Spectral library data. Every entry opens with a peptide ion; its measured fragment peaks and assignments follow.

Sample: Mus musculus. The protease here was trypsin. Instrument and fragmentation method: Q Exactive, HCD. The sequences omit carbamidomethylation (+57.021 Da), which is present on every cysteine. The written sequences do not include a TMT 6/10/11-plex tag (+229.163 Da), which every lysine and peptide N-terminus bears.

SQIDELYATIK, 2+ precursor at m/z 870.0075
102.056 | 30 [imm E]; 110.072 | 75; 120.081 | 93; 124.087 | 34; 136.076 | 93 [imm Y]; 169.097 | 31; 173.150 | 44; 175.157 | 39
176.160 | 79; 186.153 | 63; 188.160 | 105; 229.166 | 30; 230.171 | 999 [whole tag]; 247.197 | 97; 248.181 | 39; 284.124 | 29
289.208 | 68 [a1]; 299.192 | 26; 313.244 | 28; 317.203 | 166 [b1]; 334.229 | 41; 375.272 | 25; 376.276 | 680 [y1]; 417.267 | 73 [a2]
420.245 | 36; 427.252 | 35 [b2-H2O]; 445.262 | 256 [b2]; 445.297 | 31; 448.240 | 52; 489.361 | 137 [y2]; 491.284 | 35; 505.320 | 45
530.353 | 68 [a3]; 544.367 | 26; 558.346 | 62 [b3]; 563.267 | 210; 590.408 | 140 [y3]; 592.351 | 78; 645.304 | 34; 661.446 | 127 [y4]
662.335 | 49; 673.372 | 350 [b4]; 705.436 | 42; 774.421 | 44 [a5]; 794.375 | 28; 802.415 | 204 [b5]; 806.490 | 53; 822.366 | 64
824.509 | 76 [y5]; 861.503 | 30; 887.505 | 54 [a6]; 915.500 | 163 [b6]; 935.446 | 28; 937.594 | 36 [y6]; 938.599 | 36 [y6 isotope]; 1018.489 | 33
1036.499 | 31; 1066.634 | 56 [y7]; 1078.565 | 81 [b7]; 1149.596 | 56 [b8]; 1232.641 | 28 [b9-H2O]; 1233.642 | 33 [b9-H2O isotope]; 1582.887 | 28; 1583.867 | 34
Confidence: almost certain, 99%

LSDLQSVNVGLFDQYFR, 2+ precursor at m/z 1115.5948
110.072 | 56; 112.088 | 50 [imm R-NH3]; 115.087 | 33; 116.071 | 19; 120.081 | 228 [imm F]; 136.076 | 86 [imm Y]; 143.118 | 21; 158.093 | 30 [y1-NH3]
175.119 | 265 [y1]; 175.156 | 19; 176.160 | 49; 183.114 | 22; 186.153 | 80; 188.160 | 97; 190.098 | 52; 195.077 | 23
229.118 | 25 [internal-DL]; 230.170 | 999 [whole tag]; 244.093 | 32 [internal-DQ]; 283.145 | 22; 288.203 | 24; 305.161 | 31 [y2-NH3]; 315.260 | 283 [a1]; 343.255 | 308 [b1]
363.745 | 73; 374.101 | 28; 376.276 | 196; 402.292 | 25 [a2]; 430.287 | 109 [b2]; 473.329 | 114; 490.326 | 29; 527.303 | 25 [b3-H2O]
545.314 | 784 [b3]; 570.225 | 57; 595.299 | 77 [y4-H2O]; 596.285 | 61 [y4-NH3]; 613.310 | 430 [y4]; 630.405 | 21 [a4]; 658.398 | 127 [b4]; 667.358 | 28
675.424 | 69; 703.372 | 20; 726.485 | 101; 728.334 | 21 [y5]; 758.457 | 26 [a5]; 786.455 | 129 [b5]; 829.502 | 21; 845.492 | 29 [a6]
855.476 | 83 [b6-H2O]; 865.053 | 21; 873.489 | 134 [b6]; 875.405 | 23 [y6]; 879.833 | 29; 954.542 | 52 [b7-H2O]; 972.559 | 51 [b7]; 1020.532 | 27
1028.478 | 20 [y8-NH3]; 1045.511 | 54 [y8]; 1086.592 | 112 [b8]; 1107.574 | 22; 1258.624 | 22 [y10]; 1444.713 | 69 [y12]; 1685.856 | 25 [y14]; 1686.862 | 30 [y14 isotope]
Confidence: almost certain, 99%